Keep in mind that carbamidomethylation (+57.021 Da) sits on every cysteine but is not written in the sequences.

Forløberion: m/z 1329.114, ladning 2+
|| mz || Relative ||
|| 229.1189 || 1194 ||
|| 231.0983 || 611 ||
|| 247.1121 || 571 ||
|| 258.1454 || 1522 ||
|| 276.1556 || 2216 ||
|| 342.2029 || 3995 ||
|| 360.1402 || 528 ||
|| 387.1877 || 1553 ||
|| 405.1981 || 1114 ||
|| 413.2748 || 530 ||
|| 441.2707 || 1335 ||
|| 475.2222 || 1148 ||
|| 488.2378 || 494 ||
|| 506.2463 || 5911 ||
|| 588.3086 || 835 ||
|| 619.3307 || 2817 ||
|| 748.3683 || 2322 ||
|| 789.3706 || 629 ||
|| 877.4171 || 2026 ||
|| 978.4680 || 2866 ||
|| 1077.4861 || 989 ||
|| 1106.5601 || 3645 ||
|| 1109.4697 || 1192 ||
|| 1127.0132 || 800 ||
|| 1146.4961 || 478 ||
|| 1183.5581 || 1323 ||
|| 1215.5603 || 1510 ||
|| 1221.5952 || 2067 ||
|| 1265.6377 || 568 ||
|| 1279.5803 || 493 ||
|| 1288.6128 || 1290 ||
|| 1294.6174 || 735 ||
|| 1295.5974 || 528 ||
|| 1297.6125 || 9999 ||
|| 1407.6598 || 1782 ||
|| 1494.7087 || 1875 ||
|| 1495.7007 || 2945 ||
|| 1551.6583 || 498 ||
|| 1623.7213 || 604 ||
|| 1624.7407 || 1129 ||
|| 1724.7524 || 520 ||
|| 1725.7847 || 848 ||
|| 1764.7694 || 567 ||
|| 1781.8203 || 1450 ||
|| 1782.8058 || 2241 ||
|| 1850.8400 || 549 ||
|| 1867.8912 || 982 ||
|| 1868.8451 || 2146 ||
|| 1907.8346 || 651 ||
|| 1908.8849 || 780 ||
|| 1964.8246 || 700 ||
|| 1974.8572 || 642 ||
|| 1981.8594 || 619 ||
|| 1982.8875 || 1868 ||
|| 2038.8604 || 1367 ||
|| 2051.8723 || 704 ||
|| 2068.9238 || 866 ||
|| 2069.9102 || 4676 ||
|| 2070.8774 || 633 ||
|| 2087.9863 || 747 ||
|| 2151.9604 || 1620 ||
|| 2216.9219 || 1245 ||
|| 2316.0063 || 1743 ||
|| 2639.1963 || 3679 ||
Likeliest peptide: IDIVM[+15.9949]SNSGTESWDKTEEITEEK
ID confidence: 0.99
PTMs: oxidation on M5; Formula: C111H177N27O46S; Calculated monoisotopic mass: 2656.2062 Da; Bond coverage: 20 of 22; Source protein: Putative tetrahydroxynaphthalene reductase (teh, A7DWM4); Location: 93-115; Measured neutral mass: 2656.213 Da
Annotated peaks: b2 = 229.1189; int(TE) = 231.0983; int(VM[+15.9949]) = 247.1121; y2-H2O = 258.1454; y2 = 276.1556; b3 = 342.2029; int(TEE) = 360.1402; y3-H2O = 387.1877; y3 = 405.1981; a4 = 413.2748; b4 = 441.2707; int(DIVM[+15.9949]) = 475.2222; y4-H2O = 488.2378; y4 = 506.2463; b5 = 588.3086; y5 = 619.3307; y6 = 748.3683; b7 = 789.3706; y7 = 877.4171; y8 = 978.4680; y9 = 1106.5601; b20++ = 1127.0132; b11-NH3 = 1146.4961; y10 = 1221.5952; y11 = 1407.6598; y12 = 1494.7087; y12 13C = 1495.7007; b14 = 1551.6583; y13 = 1623.7213; y14 = 1724.7524; y15-NH3 = 1764.7694; y15 = 1781.8203; y16-H2O = 1850.8400; y16 = 1868.8451; y17 = 1982.8875; b18 = 2038.8604; y18-H2O = 2051.8723; y18 = 2069.9102; b19-CH4SO = 2087.9863; b19 = 2151.9604; y19 = 2216.9219; y20 = 2316.0063

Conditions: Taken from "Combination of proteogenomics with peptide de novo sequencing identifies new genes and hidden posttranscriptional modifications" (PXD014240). Species sampled: Sordaria macrospora. Proteins were cut into peptides with trypsin.